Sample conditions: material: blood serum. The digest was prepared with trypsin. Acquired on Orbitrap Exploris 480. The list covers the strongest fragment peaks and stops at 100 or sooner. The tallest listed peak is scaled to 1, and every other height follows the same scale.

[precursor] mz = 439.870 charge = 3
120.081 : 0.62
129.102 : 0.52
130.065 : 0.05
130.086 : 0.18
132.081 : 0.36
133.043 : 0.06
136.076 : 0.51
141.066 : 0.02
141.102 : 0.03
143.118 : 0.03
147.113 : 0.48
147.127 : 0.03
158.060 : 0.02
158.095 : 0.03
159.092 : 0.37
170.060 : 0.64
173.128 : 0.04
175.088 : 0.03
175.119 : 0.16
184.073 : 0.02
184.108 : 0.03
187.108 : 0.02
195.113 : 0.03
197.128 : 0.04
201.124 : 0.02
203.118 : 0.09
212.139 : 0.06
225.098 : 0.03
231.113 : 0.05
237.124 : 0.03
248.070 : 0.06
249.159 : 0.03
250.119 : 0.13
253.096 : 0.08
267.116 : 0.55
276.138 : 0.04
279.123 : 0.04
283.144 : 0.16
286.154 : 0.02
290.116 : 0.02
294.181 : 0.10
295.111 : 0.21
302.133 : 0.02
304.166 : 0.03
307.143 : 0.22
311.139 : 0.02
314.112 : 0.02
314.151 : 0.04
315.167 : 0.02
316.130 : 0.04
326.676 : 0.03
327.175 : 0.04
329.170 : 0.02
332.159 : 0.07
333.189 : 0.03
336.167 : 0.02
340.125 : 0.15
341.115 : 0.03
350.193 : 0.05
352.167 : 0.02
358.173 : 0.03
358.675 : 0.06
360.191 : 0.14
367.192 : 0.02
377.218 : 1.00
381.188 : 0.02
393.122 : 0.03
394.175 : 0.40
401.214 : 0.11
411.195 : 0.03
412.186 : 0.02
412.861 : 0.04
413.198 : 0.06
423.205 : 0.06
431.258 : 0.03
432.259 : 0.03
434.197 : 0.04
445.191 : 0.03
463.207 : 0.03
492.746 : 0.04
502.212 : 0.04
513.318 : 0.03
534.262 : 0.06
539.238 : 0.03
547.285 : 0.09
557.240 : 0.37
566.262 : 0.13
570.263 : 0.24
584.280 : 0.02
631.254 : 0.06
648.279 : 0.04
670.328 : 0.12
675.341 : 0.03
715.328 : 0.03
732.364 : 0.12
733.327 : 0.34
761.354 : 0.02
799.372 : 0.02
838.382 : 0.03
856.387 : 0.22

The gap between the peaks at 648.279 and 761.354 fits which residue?
Gap: 113.075 | Match: leucine or isoleucine (L/I) | Residue mass: 113.084

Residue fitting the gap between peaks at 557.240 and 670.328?
The step is 113.088; leucine or isoleucine (L/I) has residue mass 113.084 and matches it.

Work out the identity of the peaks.
y_1-H2O	129.102
y_1-NH3	130.086
imm. C(cam)	133.043
imm. Y	136.076
y_1	147.113
imm. W	159.092
y_4(2+)	279.123
y_2-NH3	290.116
y_2	307.143
int(KGE)	315.167
b_5-NH3(2+)	316.130
b_6(2+)	381.188
y_3	394.175
precursor-NH3(3+)	434.197
b_3-NH3	445.191
y_8(2+)	492.746
b_4-NH3	502.212
y_9-CH4SO(2+)	534.262
y_4	557.240
y_9(2+)	566.262
b_5-CH4SO	584.280
b_5-NH3	631.254
b_5	648.279
y_5	670.328
b_6	761.354
y_6	799.372
y_7-H2O	838.382
y_7	856.387

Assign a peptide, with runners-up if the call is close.
WM(ox)KGELYSC(cam)K
Confidence in the match: high, 99%

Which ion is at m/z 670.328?
m/z 670.328 is y_5: the last 5 residues (LYSCK), charge 1+.